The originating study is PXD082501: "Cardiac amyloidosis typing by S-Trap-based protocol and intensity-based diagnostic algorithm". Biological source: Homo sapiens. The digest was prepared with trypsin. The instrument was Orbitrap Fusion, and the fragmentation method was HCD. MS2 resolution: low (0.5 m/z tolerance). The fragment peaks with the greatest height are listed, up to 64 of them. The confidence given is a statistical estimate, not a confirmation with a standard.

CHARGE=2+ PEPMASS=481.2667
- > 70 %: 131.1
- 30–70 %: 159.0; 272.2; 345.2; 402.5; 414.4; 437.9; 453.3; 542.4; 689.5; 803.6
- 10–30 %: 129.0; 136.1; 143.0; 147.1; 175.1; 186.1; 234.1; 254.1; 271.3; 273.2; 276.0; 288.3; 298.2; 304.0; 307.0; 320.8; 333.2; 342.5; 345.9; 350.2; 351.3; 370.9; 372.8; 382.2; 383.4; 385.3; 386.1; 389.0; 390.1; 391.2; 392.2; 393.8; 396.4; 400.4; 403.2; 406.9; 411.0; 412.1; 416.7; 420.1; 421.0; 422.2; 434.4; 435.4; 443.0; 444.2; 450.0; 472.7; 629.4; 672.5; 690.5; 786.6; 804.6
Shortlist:
1. SANFQK(+14.02)PR (85%)
2. something else (15%)
Modifications: methylation on K6
Calculated mass: 960.5141 Da
Backbone bonds with an ion: 7 of 7
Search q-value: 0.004
From protein: Myosin-7 (MYH7, P12883)
Position in protein: 560-567
What each peak is: 175.1 [y1+], 272.2 [y2+], 414.4 [y3+], 542.4 [y4+], 689.5 [y5+], 345.2 [y5++], 803.6 [y6+], 402.5 [y6++], 437.9 [y7++], 159.0 [b2+], 420.1 [b4+], 396.4 [y3-H2O+], 131.1 [a2+], 672.5 [b6-H2O+ or y5-NH3+], 804.6 [y6+ 13C]